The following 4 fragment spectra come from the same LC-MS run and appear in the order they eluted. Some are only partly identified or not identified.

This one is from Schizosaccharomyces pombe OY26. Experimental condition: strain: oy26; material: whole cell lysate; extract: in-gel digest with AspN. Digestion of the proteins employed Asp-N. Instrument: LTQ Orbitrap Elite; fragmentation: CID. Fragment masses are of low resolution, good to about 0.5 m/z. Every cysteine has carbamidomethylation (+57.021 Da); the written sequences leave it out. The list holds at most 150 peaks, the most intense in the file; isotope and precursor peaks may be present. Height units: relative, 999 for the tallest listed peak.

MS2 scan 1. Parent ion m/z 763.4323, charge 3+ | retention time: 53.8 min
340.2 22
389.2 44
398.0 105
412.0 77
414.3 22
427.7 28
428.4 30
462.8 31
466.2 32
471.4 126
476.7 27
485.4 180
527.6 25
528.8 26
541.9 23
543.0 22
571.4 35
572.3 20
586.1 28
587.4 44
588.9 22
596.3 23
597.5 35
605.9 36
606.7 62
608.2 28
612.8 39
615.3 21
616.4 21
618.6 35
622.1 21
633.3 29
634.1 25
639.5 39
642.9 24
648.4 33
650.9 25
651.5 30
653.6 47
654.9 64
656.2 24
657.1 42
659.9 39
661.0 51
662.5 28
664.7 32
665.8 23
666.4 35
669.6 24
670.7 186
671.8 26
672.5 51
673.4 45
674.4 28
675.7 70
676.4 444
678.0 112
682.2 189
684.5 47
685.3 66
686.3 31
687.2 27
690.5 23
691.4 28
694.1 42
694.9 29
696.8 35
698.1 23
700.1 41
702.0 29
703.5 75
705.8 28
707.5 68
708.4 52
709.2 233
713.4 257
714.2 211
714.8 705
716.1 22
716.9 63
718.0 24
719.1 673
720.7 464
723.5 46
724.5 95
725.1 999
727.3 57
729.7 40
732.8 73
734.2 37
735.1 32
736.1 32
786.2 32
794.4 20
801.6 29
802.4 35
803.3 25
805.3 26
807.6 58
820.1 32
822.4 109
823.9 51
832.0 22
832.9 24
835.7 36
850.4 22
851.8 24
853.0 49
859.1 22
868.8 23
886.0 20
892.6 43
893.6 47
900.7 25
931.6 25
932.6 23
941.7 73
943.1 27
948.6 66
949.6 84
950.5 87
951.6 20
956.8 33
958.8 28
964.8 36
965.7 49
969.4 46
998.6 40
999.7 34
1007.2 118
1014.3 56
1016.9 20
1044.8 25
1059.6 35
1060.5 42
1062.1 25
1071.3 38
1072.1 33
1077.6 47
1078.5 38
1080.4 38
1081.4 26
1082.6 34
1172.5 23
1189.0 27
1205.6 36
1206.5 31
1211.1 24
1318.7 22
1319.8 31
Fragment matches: 389.2 y3; 485.4 b8++; 571.4 b5; 670.7 b11++; 685.3 b6; 686.3 b6 isotope; 714.8 b17+++; 724.5 y11-H2O++; 725.1 y17+++; 801.6 y6; 822.4 b7; 948.6 y7; 1007.2 b16++; 1082.6 b9; 1205.6 y9; 1206.5 y9 isotope
Possible sequences:
1. DSRLVNHFIQEFKRKNKK at M+1, 99%

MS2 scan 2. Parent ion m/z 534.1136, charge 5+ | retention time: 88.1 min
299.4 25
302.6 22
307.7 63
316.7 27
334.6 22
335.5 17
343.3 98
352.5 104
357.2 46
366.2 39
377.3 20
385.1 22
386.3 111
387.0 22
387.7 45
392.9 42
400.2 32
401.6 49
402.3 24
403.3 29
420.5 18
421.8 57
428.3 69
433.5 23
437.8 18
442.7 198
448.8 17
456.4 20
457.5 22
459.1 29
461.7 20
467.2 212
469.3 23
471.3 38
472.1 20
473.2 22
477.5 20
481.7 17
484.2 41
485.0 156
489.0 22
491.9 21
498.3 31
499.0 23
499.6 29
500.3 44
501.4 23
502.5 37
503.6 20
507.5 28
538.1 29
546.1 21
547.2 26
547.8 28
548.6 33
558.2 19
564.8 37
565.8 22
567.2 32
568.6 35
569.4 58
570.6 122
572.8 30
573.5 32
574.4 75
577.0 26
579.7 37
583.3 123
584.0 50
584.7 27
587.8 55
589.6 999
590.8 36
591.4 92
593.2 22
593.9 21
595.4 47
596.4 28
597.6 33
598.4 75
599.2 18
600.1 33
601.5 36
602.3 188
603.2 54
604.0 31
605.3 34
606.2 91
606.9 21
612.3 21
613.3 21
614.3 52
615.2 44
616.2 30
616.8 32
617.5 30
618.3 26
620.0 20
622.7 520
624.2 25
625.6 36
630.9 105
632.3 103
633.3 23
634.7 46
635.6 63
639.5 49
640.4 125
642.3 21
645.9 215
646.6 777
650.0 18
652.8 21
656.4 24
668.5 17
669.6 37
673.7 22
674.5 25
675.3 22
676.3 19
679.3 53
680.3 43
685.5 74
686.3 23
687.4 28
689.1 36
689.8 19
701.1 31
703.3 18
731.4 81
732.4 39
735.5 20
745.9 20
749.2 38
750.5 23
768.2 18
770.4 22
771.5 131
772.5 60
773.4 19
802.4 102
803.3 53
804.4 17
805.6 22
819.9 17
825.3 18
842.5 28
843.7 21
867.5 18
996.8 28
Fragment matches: 386.3 y8++ or b3-NH3; 403.3 b3; 589.6 y18+++; 617.5 y6; 622.7 y19+++; 632.3 b5; 633.3 b5 isotope; 674.5 y7; 731.4 b6; 732.4 b6 isotope; 771.5 y8; 772.5 y8 isotope; 802.4 b7; 803.3 b7 isotope; 842.5 y9
Possible sequences:
1. DMRQTVAVGVIKAVEKVAPGAAKVTK, 99%

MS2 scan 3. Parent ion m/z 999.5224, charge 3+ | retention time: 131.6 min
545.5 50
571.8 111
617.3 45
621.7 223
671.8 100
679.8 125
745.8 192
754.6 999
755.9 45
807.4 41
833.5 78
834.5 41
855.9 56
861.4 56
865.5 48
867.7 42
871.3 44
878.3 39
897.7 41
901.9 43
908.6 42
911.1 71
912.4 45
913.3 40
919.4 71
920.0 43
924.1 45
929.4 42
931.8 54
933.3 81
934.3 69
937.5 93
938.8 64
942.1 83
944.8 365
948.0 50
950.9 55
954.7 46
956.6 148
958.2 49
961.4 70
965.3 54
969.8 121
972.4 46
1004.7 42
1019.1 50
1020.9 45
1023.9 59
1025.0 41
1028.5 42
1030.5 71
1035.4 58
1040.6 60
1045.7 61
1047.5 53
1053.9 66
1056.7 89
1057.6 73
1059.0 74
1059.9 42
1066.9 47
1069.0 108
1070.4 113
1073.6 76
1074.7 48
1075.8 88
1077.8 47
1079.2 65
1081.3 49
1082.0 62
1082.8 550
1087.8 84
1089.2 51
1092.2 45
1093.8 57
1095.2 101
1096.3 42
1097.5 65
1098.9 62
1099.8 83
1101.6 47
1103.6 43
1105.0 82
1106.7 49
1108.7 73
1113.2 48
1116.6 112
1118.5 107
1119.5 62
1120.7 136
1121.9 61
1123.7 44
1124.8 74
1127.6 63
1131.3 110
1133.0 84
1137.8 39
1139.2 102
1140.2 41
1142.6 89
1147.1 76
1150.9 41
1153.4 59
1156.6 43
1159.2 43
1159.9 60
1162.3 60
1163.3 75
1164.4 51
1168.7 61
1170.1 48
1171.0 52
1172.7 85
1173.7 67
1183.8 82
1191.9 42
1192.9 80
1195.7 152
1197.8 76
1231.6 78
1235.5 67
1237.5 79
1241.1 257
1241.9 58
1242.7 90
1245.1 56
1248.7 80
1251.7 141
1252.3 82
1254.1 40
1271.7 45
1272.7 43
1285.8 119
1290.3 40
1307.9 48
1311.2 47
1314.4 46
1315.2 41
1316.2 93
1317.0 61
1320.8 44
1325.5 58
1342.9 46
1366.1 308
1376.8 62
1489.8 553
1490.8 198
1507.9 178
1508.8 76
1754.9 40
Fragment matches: none made
Possible sequences: unidentified

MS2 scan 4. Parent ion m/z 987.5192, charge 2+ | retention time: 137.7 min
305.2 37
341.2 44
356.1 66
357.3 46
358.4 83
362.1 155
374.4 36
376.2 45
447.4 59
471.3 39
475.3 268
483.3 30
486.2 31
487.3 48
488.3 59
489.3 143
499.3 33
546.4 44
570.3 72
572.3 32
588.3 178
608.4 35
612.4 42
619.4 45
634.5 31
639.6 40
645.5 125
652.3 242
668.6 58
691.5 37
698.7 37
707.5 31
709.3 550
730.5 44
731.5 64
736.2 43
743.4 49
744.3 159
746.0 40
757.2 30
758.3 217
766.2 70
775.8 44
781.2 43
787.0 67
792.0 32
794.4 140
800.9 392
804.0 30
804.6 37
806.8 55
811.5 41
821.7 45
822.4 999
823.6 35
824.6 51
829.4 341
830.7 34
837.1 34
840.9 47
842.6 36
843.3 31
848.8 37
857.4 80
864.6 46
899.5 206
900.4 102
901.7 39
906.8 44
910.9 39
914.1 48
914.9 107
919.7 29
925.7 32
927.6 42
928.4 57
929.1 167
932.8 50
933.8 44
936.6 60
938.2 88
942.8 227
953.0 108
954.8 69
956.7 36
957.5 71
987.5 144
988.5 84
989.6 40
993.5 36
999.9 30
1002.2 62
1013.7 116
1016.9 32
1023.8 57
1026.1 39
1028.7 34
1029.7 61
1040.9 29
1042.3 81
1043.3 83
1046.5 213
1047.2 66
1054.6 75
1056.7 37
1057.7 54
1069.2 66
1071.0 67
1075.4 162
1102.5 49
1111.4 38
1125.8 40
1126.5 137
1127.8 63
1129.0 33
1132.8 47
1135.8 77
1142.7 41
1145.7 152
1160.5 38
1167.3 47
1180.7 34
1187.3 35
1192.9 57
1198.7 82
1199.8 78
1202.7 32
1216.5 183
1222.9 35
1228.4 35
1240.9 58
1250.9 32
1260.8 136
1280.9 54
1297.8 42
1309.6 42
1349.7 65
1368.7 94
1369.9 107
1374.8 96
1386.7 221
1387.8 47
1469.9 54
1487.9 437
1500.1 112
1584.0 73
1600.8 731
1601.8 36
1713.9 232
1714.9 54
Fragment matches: 305.2 b2; 356.1 y4-H2O; 362.1 b3; 475.3 b4; 487.3 y5; 570.3 b5-H2O; 588.3 b5; 645.5 b6; 758.3 b7; 829.4 b8; 899.5 y9; 900.4 y9 isotope; 928.4 b9; 1046.5 y10; 1075.4 b10; 1145.7 y11; 1216.5 y12; 1368.7 y14-H2O; 1386.7 y14; 1387.8 y14 isotope; 1487.9 b14; 1600.8 b15; 1601.8 b15 isotope; 1713.9 b16; 1714.9 b16 isotope
Possible sequences:
1. (+42.01)-DFGLIGLAVM(+15.99)GQNLILNGA, 90%